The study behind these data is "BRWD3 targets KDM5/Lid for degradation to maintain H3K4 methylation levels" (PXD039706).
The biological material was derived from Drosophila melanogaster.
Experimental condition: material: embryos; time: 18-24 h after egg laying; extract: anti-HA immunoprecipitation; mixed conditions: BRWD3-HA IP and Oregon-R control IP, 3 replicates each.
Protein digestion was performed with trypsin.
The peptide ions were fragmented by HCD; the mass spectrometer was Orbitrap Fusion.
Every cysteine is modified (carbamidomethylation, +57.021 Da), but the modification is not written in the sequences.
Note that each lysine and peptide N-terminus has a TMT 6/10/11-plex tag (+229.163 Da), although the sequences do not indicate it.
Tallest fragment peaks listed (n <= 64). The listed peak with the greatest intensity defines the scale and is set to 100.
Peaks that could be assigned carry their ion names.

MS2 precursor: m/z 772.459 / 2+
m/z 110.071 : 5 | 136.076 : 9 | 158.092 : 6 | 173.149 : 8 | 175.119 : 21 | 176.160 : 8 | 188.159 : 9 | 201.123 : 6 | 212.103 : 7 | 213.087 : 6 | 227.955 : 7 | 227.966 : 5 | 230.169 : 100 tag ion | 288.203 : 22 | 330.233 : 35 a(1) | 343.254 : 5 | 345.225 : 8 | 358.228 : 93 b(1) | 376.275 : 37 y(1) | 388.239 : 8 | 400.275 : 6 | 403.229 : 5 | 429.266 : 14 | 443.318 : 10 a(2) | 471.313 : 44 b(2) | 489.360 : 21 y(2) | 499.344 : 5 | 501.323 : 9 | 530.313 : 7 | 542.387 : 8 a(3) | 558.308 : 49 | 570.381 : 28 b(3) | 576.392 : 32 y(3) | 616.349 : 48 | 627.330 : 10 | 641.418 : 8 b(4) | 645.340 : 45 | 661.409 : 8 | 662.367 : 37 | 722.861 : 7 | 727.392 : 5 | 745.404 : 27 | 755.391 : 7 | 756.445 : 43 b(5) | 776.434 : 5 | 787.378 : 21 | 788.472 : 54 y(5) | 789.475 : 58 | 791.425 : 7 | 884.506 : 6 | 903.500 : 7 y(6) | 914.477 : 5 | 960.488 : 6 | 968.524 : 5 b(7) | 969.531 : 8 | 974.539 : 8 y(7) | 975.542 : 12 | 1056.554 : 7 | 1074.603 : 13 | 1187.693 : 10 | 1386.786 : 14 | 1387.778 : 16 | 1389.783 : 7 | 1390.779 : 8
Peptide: QLVADPDSLK
Confidence: 99%
Modifications: only the fixed ones
Elemental formula: C63[13C]8H120N14[15N]2O21
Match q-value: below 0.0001